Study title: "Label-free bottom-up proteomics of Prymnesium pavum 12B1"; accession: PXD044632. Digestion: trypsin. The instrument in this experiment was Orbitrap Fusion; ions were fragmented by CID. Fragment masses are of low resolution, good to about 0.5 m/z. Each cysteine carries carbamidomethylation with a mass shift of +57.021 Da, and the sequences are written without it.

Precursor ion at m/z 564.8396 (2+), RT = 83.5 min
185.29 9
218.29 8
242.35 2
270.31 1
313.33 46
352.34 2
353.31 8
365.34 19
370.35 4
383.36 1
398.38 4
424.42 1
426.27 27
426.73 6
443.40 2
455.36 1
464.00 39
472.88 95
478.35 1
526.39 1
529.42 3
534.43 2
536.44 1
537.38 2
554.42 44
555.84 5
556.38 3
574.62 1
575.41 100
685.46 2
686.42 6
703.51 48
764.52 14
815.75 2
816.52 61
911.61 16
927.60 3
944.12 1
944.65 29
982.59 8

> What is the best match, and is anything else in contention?
AIQLQPIFAK
ID confidence: confident, 99%

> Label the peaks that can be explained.
185.29 b(2)
218.29 y(2)
313.33 b(3)
365.34 y(3)
398.38 a(4)
426.27 b(4)
472.88 y(8)^2
478.35 y(4)
529.42 y(9)^2
536.44 b(5)-18
537.38 b(5)-17
554.42 b(5)
555.84 precursor-18^2
575.41 y(5)
686.42 y(6)-17
703.51 y(6)
764.52 b(7)
816.52 y(7)
911.61 b(8)
927.60 y(8)-17
944.65 y(8)
982.59 b(9)

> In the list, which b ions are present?
b2, b3, b4, b5, b7, b8 and b9.

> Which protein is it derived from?
Photosystem I P700 chlorophyll A apoprotein A1 (psaA, Q8MAF8), residues 412 to 421.

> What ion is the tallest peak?
The ion y(5) gives the peak at m/z 575.41; it corresponds to the last 5 residues (PIFAK), charge 1+.